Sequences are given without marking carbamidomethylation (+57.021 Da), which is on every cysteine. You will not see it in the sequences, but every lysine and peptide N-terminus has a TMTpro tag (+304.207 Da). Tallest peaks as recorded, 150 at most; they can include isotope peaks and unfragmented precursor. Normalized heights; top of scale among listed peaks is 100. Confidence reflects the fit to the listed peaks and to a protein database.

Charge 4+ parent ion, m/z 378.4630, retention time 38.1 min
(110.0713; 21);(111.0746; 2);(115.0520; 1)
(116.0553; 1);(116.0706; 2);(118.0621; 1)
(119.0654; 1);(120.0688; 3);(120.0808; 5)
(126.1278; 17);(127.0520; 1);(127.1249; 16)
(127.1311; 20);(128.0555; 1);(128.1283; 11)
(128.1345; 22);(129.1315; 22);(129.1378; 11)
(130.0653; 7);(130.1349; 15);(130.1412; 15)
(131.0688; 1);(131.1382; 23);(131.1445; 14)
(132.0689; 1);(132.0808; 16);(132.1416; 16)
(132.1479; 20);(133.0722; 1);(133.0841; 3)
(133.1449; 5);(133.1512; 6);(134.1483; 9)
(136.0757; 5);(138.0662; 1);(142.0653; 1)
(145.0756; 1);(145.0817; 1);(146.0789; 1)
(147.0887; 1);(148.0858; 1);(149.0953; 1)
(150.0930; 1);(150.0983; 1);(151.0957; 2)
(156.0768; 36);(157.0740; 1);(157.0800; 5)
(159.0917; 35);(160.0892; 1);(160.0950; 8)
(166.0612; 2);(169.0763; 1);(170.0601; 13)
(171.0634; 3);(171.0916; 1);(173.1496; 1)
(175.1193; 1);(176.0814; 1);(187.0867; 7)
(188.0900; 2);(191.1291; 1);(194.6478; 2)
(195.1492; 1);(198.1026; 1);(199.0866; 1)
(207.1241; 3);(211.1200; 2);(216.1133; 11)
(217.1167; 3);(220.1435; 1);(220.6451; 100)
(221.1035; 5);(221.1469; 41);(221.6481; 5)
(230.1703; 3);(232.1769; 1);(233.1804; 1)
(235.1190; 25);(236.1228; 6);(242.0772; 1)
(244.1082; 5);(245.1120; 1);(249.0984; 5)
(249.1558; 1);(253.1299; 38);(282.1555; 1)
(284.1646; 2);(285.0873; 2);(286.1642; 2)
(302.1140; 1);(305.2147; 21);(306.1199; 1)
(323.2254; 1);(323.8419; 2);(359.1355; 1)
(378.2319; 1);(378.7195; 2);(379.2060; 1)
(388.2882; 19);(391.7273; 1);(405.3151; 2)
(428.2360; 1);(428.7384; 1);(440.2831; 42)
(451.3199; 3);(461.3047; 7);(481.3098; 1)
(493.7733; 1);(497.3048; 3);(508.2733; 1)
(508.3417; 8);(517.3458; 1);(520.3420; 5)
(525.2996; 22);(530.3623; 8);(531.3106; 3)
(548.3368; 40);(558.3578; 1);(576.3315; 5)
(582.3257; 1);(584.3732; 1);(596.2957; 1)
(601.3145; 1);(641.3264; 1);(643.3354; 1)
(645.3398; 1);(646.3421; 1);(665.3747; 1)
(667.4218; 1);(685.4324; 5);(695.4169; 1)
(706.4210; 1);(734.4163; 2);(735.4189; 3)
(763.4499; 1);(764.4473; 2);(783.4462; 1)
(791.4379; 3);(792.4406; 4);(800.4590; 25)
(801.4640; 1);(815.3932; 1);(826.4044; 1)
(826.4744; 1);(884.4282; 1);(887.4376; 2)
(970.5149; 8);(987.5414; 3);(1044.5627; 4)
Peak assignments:
mz,ion
156.0768,y1 +H
253.1299,y2 +P
685.4324,y3 +K
800.4590,y4 +D
493.7733,y5(2+) +W
525.2996,b2 +YG
826.4044,b4 +WD
138.0662,y1-18
235.1190,y2-18
667.4218,y3-18
391.7273,y4-18(2+)
440.2831,a1
497.3048,a2
359.1355,GWD internal
734.4163,WDK internal
791.4379,GWDK internal
110.0713,imm H
136.0757,imm Y
159.0917,imm W
305.2147,intact tag
126.1278,reporter
127.1249,reporter
127.1311,reporter
128.1283,reporter
128.1345,reporter
129.1315,reporter
129.1378,reporter
130.1349,reporter
130.1412,reporter
131.1382,reporter
131.1445,reporter
132.1416,reporter
132.1479,reporter
133.1449,reporter
133.1512,reporter
134.1483,reporter
111.0746,imm H+i
157.0800,y1+i
160.0950,imm W+i
236.1228,y2-18+i
801.4640,y4+i
Proposed sequence: YGWDKPH [firm]
Mods: only the fixed ones; Chemical formula: C59[13C]14H105N13[15N]4O17; Monoisotopic mass: 1509.8225 Da; Mass error: +0.2 ppm; Share of listed intensity explained: 55%; Bond coverage: 5 of 6; Measured neutral mass: 1509.823 Da; Cleavage: one end was not made by the enzyme; Order not fixed by the main ion series: Y1-G2

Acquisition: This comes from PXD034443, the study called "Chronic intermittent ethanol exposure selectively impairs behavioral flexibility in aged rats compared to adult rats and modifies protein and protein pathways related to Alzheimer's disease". The biological source of the sample is Rattus norvegicus. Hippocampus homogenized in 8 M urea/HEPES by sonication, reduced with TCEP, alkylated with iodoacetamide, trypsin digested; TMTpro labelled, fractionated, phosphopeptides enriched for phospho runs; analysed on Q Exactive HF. Sample conditions: material: hippocampus; time: young adult (8 weeks old at start); tmt mix: ethanol gavage and water gavage rats; fraction: 11. The digesting enzyme was trypsin. The data come from Q Exactive HF.